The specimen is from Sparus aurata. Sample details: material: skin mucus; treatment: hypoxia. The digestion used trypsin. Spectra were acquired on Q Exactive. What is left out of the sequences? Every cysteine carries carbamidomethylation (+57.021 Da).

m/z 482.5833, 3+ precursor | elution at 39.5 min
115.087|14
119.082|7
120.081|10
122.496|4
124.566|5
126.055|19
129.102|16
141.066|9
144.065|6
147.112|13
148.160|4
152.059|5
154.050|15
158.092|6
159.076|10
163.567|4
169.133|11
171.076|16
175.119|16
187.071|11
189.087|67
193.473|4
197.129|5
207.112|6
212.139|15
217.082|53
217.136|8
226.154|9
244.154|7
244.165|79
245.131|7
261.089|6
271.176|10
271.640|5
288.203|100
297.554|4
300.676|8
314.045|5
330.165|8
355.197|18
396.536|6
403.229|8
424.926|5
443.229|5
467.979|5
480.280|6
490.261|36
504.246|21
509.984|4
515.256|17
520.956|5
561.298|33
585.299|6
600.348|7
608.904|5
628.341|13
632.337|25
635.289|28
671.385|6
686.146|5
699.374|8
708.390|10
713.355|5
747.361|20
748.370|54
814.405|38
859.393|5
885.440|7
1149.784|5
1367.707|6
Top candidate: TQRELADAASDLR
Chance of being right: 0.99
Mods: none | Elemental formula: C58H100N20O23 | Calculated mass: 1444.7270 Da | Precursor error: +0.7 ppm | Cleavages seen: 9 of 12 | Protein: Periplakin (PPL, A0A671V0I1) | Residues: 651-663 | Taxon: Sparus aurata | Observed mass: 1444.728 Da | Residues whose order the peaks leave open: T1-E4
Peak assignments: 288.203 [y2] | 814.405 [b7] | 490.261 [y4] | 561.298 [y5] | 632.337 [y6] | 747.361 [y7] | 515.256 [b4] | 175.119 [y1] | 628.341 [b5] | 271.176 [y2-NH3] | 403.229 [y3] | 699.374 [b6] | 885.440 [b8] | 600.348 [a5] | 158.092 [y1-NH3] | 671.385 [a6] | 443.229 [b8^2]
Likely co-fragmented peptide: SELMMEPK (2+), giving 147.112 [y1] | 217.082 [b2] | 244.165 [y2] | 330.165 [b3] | 504.246 [y4] | 635.289 [y5] | 748.370 [y6]